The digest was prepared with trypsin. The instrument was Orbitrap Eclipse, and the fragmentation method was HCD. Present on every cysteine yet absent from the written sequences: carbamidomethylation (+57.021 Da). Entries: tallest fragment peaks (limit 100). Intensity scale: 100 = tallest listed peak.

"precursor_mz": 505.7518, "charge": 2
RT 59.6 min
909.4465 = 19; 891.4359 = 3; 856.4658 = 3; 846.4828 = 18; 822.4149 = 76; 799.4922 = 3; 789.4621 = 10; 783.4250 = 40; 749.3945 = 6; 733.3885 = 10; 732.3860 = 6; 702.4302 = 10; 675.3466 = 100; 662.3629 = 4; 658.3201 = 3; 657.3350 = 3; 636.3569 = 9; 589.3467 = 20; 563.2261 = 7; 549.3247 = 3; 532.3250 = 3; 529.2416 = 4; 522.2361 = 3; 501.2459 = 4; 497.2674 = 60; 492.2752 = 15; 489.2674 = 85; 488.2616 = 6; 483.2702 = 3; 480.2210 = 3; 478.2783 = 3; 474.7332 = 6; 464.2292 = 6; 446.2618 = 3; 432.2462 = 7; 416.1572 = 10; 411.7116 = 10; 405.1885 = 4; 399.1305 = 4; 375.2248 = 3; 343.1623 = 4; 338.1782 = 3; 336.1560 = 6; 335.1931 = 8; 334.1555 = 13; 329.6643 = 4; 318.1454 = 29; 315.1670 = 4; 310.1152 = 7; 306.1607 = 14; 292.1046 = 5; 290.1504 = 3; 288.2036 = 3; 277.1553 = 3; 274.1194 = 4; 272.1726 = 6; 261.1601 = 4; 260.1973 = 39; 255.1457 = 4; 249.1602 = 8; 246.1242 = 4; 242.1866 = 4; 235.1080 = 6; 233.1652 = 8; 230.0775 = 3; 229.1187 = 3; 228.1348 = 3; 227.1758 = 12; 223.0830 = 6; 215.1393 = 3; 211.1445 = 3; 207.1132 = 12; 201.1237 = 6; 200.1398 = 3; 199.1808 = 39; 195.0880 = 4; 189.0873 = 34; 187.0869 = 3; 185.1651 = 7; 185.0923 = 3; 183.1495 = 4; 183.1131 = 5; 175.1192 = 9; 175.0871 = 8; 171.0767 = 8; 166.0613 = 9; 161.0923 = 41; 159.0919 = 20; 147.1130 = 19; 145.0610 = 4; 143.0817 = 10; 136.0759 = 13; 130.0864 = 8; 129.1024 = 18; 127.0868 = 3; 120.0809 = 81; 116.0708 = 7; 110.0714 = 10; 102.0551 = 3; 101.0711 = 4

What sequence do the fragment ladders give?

Precursor: m/z 505.7518; charge: 2+; neutral mass: 1009.489 Da.

y series, read from the C-terminus, beginning at water plus a proton (19.018):
y1 147.1130: +128.0952 = K
y2 260.1973: +113.0843 = L/I
y3 375.2248: +115.0275 = D
y4 432.2462: +57.0214 = G
y5 489.2674: +57.0212 = G
y6 675.3466: +186.0792 = W
y7 822.4149: +147.0683 = F
y8 909.4465: +87.0316 = S
MH+ exceeds the last y ion by 101.05, corresponding to T

Series: b; read from: N-terminus; start: a proton (1.007):
b2 189.0873: +188.0800 = possibly G + M, or S + T (order not shown)
b3 336.1560: +147.0687 = F
b4 522.2361: +186.0801 = W

The match is the peptide TSFWGGDLK. Its calculated mass is 1009.487 Da. The mass differences alone cannot distinguish L from I.

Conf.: confident
Ions assigned: {"675.3466": "y6", "489.2674": "y5", "120.0809": "Imm-F", "822.4149": "y7", "161.0923": "a2", "260.1973": "y2", "189.0873": "b2", "318.1454": "b3-18", "159.0919": "Imm-W", "147.1130": "y1", "909.4465": "y8", "129.1024": "y1-18", "306.1607": "FW-28 internal", "334.1555": "FW internal", "207.1132": "SF-28 internal", "416.1572": "WGGD internal", "411.7116": "y7^2+", "171.0767": "b2-18", "130.0864": "y1-17", "432.2462": "y4", "336.1560": "b3", "235.1080": "SF internal", "201.1237": "DL-28 internal", "329.6643": "y6-17^2+", "242.1866": "y2-18", "343.1623": "GGDL internal", "230.0775": "GGD internal", "891.4359": "y8-18", "229.1187": "DL internal", "375.2248": "y3", "658.3201": "y6-17", "338.1782": "y6^2+", "522.2361": "b4", "657.3350": "y6-18"}
Looks chimeric with: LIFSTITSK [z=2] - b2 227.1758, y3 335.1931, y5 549.3247, y6 636.3569, y7 783.4250